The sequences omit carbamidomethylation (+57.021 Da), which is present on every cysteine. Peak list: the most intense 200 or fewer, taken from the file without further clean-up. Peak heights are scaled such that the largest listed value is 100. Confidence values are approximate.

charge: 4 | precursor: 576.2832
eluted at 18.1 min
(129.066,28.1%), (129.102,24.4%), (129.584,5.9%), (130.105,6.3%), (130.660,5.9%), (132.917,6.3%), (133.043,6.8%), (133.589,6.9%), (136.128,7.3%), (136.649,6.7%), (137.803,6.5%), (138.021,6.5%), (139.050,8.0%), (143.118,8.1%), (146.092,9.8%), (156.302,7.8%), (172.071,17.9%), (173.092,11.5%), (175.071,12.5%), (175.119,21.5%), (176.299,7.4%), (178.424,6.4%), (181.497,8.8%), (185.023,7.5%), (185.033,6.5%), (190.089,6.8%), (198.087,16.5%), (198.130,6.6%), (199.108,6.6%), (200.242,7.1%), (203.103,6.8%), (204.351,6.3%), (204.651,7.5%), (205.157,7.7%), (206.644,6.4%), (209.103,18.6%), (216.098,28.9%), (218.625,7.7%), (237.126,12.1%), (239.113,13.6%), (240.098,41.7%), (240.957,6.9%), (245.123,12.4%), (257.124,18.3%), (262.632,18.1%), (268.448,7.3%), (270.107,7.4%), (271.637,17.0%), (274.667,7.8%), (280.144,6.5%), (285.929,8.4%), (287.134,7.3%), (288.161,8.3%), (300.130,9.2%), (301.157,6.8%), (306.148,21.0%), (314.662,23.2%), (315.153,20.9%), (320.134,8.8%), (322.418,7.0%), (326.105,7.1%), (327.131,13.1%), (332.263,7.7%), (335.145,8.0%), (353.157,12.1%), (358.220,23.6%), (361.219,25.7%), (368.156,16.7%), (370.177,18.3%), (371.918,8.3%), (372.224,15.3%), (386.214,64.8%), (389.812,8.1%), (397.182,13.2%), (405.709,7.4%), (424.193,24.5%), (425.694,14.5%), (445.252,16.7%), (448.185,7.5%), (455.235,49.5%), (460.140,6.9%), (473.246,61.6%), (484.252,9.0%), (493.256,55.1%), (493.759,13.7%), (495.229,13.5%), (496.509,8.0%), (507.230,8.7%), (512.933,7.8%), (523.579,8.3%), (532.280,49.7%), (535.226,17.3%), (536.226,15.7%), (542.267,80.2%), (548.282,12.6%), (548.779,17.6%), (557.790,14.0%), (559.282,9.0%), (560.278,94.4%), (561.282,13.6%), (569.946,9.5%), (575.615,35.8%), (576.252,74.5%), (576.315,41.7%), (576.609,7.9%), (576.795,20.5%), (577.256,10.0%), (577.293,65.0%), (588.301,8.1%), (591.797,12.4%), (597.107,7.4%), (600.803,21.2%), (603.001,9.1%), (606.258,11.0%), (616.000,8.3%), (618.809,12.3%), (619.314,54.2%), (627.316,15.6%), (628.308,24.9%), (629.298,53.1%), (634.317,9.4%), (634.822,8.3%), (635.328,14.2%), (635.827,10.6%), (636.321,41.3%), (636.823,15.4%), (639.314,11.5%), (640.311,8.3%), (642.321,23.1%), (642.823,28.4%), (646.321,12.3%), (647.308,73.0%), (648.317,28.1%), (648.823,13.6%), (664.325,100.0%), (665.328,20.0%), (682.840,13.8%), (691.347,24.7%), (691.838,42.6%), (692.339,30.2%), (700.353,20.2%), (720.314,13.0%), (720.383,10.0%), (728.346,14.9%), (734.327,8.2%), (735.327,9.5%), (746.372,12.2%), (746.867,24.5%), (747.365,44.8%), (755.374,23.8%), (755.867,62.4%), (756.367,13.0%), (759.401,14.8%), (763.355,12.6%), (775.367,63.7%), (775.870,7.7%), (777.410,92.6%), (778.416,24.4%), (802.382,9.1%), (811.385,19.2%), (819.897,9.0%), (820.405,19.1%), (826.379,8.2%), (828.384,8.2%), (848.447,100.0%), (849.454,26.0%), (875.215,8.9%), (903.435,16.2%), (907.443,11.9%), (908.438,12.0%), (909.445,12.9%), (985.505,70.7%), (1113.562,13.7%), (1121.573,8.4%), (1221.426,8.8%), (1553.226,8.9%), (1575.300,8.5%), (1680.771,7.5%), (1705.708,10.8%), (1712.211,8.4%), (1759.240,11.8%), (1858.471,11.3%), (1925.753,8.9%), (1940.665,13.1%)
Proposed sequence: RASASSSQQQASQHALSSEVSR (prob. 99%)
Mods: none; Precursor error: -0.9 ppm; Matched intensity: 55%; Cleavages seen: 15 of 21; Protein match: Myomesin-1 (MYOM1, P52179); Protein positions: 63-84; Species: Homo sapiens; Observed mass: 2301.104 Da
Marked peaks: y1 +R at 175.119; y3 +VS at 361.219; y6 +SSE at 664.325; y7 +L at 777.410; y8 +A at 848.447; y9 +H at 985.505; y9++ at 493.256; y10 +Q at 1113.562; y11++ +S at 600.803; y12++ +A at 636.321; y13++ +Q at 700.353; b4 at 386.214; b5 +S at 473.246; b5++ at 237.126; b6 +S at 560.278; b7 +S at 647.308; b8 +Q at 775.367; b9 +Q at 903.435; b15++ at 763.355; b16++ +L at 819.897; y2-NH3 at 245.123; y5-H2O at 559.282; y5-H2O++ at 280.144; y6-H2O at 646.321; y7-H2O at 759.401; y9-H2O++ at 484.252; y10-H2O++ at 548.282; y11-H2O++ at 591.797; y12-H2O++ at 627.316; y13-H2O++ at 691.347; y13-NH3++ at 691.838; y14-H2O++ at 755.374; y14-NH3++ at 755.867; b5-H2O at 455.235; b6-H2O at 542.267; b6-H2O++ at 271.637; b7-H2O at 629.298; b7-H2O++ at 315.153; b16-NH3++ at 811.385; a4 at 358.220; a5 at 445.252; a6 at 532.280; a7 at 619.314; int(SS) at 175.071; int(SQ-H2O) at 198.087; int(HA) at 209.103; int(SQ) at 216.098; int(QQ) at 257.124; int(QAS) at 287.134; int(SQH-H2O) at 335.145; int(SQH) at 353.157; int(ASQH) at 424.193; y9++ isotope at 493.759; b6 isotope at 561.282; y12++ isotope at 636.823; b7 isotope at 648.317; y6 isotope at 665.328; y13-NH3++ isotope at 692.339; y14-NH3++ isotope at 756.367; y7 isotope at 778.416; y8 isotope at 849.454

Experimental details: The sample originates from Homo sapiens. Conditions of this sample: clinical group: histologically normal; time: fetal; material: heart; extract: basic reversed-phase peptide fractionation; method: basic reversed-phase fractionation, LTQ Orbitrap Elite; fraction: 02. The protease here was trypsin. Fragmented by HCD.